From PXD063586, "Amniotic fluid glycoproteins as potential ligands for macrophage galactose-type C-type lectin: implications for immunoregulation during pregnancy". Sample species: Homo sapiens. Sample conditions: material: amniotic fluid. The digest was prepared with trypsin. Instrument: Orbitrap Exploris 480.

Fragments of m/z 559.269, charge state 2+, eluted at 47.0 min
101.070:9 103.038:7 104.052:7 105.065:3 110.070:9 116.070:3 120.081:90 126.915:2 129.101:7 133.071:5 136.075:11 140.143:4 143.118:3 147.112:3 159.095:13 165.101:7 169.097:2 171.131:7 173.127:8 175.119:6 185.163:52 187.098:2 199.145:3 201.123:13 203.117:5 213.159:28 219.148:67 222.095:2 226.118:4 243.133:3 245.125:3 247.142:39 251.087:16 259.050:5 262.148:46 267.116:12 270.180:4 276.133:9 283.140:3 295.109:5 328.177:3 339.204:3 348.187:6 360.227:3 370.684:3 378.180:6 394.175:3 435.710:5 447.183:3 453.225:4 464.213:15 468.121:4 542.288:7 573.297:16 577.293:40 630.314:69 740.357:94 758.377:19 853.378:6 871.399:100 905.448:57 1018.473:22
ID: VFMYLSDSR, probability 99%
Chemical formula: C50H76N12O15S
Intensity explained: 59%
Backbone bonds with an ion: 7 of 8
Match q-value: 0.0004
Source protein: Uromodulin (UMOD, P07911)
Position in protein: 357-365
Species: Homo sapiens
Observed mass: 1116.523 Da
Residues the ladder does not order: S6-D7
Ion assignments:
104.052 M immonium
120.081 F immonium
136.075 Y immonium
173.127 int(LS-CO)
175.119 y1
201.123 int(LS)
219.148 a2
245.125 y2-NH3
247.142 b2
262.148 y2
267.116 int(MY-CO)
295.109 int(MY)
370.684 y6²⁺
378.180 b3
447.183 y4-NH3
464.213 y4
577.293 y5
740.357 y6
853.378 y7-H2O
871.399 y7
1018.473 y8